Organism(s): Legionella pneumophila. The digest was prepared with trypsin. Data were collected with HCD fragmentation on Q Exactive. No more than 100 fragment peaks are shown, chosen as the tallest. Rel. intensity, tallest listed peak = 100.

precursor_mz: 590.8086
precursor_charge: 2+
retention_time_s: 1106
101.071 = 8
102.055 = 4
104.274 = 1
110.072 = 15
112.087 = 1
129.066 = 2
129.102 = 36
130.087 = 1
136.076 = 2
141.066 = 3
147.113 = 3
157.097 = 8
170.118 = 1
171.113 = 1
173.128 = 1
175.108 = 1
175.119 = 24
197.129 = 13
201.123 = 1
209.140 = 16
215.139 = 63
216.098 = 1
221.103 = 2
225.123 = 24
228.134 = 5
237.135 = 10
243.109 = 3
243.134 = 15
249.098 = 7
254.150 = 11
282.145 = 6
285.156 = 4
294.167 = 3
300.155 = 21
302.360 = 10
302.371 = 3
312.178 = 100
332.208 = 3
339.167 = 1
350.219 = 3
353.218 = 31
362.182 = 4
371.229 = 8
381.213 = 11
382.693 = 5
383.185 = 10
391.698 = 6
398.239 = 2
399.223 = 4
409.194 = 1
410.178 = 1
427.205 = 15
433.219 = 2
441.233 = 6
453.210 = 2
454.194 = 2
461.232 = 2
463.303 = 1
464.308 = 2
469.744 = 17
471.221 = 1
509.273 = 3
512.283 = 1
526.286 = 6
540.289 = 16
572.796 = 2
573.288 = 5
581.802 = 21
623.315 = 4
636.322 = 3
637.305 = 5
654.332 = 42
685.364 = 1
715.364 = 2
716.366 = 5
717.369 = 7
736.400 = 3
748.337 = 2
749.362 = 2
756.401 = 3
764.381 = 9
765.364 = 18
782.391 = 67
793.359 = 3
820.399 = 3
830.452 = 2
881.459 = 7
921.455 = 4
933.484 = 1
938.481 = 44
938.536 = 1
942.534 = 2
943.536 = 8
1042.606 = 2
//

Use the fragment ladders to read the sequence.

For the precursor at m/z 590.8086 in charge state 2+, the neutral mass is 1179.603 Da.

y series | from C-terminus | start H2O + H+ (19.018):
y1 175.119: +156.101 = R
y2 312.178: +137.059 = H
y3 427.205: +115.027 = D
y4 540.289: +113.084 = L/I
y5 654.332: +114.043 = N
y6 782.391: +128.059 = Q
y7 881.459: +99.068 = V
y8 938.481: +57.022 = G
Gap from the last y ion to MH+: 242.13 = possibly E + L/I, or K + N (order not shown)

Starting from a proton (1.007), the b series reads from the N-terminus:
b2 243.134: +242.127 = possibly E + L/I, or K + N (order not shown)
b3 300.155: +57.021 = G
b4 399.223: +99.068 = V

That gives {242.127}GVQNLDHR; these steps do not settle the rest. Read L as L or I.

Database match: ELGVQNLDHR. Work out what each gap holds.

242.127 Da is EL, whose residues add up to 242.127.
Its calculated mass is 1179.600 Da, and the precursor gives 1179.603.

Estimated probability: 99%
Annotation:
175.119: y1
312.178: y2
427.205: y3
540.289: y4
654.332: y5
782.391: y6
391.698: y6^2
881.459: y7
441.233: y7^2
938.481: y8
469.744: y8^2
526.286: y9^2
243.134: b2
300.155: b3
399.223: b4
294.167: y2-18
409.194: y3-18
410.178: y3-17
636.322: y5-18
637.305: y5-17
764.381: y6-18
765.364: y6-17
382.693: y6-18^2
383.185: y6-17^2
921.455: y8-17
461.232: y8-17^2
225.123: b2-18
282.145: b3-18
381.213: b4-18
509.273: b5-18
623.315: b6-18
736.400: b7-18
102.055: a1
215.139: a2
371.229: a4
581.802: prec-18^2
129.102: int(GV-28)
157.097: int(GV)
171.113: int(LG)
228.134: int(VQ)
243.109: int(QN)
285.156: int(GVQ)
398.239: int(LGVQ)
471.221: int(QNLD)
101.071: immonium Q
110.072: immonium H
112.087: immonium R-17